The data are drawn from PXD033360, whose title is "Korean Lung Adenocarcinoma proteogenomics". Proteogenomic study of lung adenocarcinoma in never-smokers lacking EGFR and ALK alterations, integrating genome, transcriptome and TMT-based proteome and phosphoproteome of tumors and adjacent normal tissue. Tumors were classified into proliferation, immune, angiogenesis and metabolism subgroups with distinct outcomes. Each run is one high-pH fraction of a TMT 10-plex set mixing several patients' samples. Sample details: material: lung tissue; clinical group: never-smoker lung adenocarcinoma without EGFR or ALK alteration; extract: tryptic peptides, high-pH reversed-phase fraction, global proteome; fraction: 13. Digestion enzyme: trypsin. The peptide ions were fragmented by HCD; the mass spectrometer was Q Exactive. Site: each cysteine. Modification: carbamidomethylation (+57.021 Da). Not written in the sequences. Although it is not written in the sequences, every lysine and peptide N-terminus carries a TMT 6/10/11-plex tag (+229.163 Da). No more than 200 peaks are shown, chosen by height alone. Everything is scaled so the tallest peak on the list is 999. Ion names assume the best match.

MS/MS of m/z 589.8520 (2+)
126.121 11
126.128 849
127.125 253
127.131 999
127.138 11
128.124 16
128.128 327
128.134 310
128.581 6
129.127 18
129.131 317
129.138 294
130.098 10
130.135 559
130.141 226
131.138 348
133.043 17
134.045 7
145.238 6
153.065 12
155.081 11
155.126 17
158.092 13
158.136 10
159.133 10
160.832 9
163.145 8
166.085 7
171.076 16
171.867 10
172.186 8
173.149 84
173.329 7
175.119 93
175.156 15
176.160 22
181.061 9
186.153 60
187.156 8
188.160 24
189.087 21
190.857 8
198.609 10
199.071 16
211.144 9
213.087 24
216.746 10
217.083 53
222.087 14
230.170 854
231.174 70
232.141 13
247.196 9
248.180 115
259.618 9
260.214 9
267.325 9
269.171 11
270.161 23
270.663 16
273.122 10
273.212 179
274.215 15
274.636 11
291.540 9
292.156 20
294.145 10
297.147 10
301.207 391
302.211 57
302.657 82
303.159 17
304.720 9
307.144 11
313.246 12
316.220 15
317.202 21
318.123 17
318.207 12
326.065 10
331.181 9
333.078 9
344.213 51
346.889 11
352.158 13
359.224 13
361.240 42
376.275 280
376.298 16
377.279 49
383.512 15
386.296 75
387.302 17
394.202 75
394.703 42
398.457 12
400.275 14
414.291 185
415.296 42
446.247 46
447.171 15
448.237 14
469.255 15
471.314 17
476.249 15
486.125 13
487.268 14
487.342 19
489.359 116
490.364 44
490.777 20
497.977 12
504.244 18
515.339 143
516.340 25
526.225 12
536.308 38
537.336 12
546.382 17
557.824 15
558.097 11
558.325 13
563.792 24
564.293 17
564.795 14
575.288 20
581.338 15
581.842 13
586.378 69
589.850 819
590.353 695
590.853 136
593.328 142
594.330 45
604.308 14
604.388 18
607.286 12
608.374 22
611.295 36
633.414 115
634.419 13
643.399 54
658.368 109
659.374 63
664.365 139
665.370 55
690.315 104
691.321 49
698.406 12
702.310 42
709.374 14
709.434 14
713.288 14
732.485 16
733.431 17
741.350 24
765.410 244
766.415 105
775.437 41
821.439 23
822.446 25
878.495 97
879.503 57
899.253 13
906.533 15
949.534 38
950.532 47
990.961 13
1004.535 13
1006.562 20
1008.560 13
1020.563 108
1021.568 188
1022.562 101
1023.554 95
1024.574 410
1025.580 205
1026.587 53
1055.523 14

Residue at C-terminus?
Lysine (K)

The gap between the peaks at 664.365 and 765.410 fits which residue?
The two peaks differ by 101.045; this matches threonine (T), residue mass 101.048.

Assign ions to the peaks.
376.28 [y1+], 536.31 [y2+], 593.33 [y3+], 664.37 [y4+], 765.41 [y5+], 878.50 [y6+], 301.21 [b1+], 414.29 [b2+], 515.34 [b3+], 586.38 [b4+], 643.40 [b5+], 273.21 [a1+], 386.30 [a2+], 487.34 [a3+], 581.34 [precursor-NH3++], 589.85 [precursor++], 133.04 [immonium C(cam)], 230.17 [whole tag], 126.12 [reporter], 126.13 [reporter], 127.13 [reporter], 127.13 [reporter], 127.14 [reporter], 128.12 [reporter], 128.13 [reporter], 128.13 [reporter], 129.13 [reporter], 129.13 [reporter], 129.14 [reporter], 130.14 [reporter], 130.14 [reporter], 131.14 [reporter], 231.17 [whole tag M+1], 274.22 [a1+ M+1], 302.21 [b1+ M+1], 377.28 [y1+ M+1], 387.30 [a2+ M+1], 415.30 [b2+ M+1], 516.34 [b3+ M+1], 581.84 [precursor-NH3++ M+1], 590.35 [precursor++ M+1], 590.85 [precursor++ M+2], 594.33 [y3+ M+1], 665.37 [y4+ M+1], 766.42 [y5+ M+1], 879.50 [y6+ M+1]

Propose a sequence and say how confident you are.
AITAGCK (99%)